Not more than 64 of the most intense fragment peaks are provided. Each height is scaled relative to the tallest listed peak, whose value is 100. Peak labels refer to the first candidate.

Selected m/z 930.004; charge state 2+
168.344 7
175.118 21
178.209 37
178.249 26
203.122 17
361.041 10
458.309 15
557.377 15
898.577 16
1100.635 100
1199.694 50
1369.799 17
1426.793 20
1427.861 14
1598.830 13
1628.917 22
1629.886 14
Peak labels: y1 at 175.118 | a2 at 203.122 | y4 at 458.309 | y5 at 557.377 | y8 at 898.577 | y10 at 1100.635 | y11 at 1199.694 | y13 at 1369.799 | y16 at 1628.917
Proposed peptides:
* VMDSGGLVSDEIVVGLIR, good
Chemical formula: C80H139N21O27S
Explained intensity: 66%
Bond coverage: 8 of 17
Protein match: Uncharacterized protein (I4F81_004561, A0ACC3BVR3)
Location: 103-120
Specificity: one end was not made by the enzyme

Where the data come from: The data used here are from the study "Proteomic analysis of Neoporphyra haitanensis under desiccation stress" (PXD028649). The sample was obtained from Pyropia haitanensis. The sample: material: thalli; treatment: hydrated (control). The sample was digested using trypsin. How were the spectra acquired? On Orbitrap Fusion Lumos, using HCD.